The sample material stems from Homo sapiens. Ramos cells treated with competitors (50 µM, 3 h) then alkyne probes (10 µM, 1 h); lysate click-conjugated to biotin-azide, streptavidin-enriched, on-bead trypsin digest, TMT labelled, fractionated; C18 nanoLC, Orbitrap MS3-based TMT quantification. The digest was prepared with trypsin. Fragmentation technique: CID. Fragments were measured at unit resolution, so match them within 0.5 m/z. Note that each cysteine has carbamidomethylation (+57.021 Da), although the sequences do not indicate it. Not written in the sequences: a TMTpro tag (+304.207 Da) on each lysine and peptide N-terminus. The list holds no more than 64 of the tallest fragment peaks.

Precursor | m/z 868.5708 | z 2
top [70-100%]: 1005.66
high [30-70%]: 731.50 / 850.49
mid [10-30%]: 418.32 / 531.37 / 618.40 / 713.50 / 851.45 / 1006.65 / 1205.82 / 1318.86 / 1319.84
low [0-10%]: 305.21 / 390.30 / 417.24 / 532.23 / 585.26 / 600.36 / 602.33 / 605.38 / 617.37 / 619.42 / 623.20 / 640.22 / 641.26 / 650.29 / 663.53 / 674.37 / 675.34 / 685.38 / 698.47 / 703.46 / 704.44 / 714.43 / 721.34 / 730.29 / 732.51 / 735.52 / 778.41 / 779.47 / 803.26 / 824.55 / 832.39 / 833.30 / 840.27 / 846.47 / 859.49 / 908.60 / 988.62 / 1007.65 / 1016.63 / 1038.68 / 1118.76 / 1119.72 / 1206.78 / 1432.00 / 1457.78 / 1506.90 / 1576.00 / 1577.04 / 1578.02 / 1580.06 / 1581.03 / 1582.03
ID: LLSLPPLPVITLR
Posterior probability: 99%
Monoisotopic mass: 1735.1296 Da
Precursor mass error: -1.5 ppm
Share of listed intensity explained: 68%
Bond coverage: 6 of 12
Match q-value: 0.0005
Observed mass: 1735.127 Da
Order not fixed by the main ion series: P6-L7, P8-R13
Peak labels: 390.30: a1+ | 418.32: b1+ | 531.37: b2+ | 532.23: b2+ 13C | 600.36: b3-H2O+ | 618.40: b3+ | 619.42: b3+ 13C | 698.47: y6+ | 703.46: a4+ | 713.50: b4-H2O+ | 714.43: b4-H2O+ 13C | 731.50: b4+ | 732.51: b4+ 13C | 908.60: y8+ | 988.62: y9-NH3+ | 1005.66: y9+ | 1006.65: y9+ 13C | 1038.68: b7+ | 1118.76: y10+ | 1119.72: y10+ 13C | 1205.82: y11+ | 1318.86: y12+ | 1319.84: y12+ 13C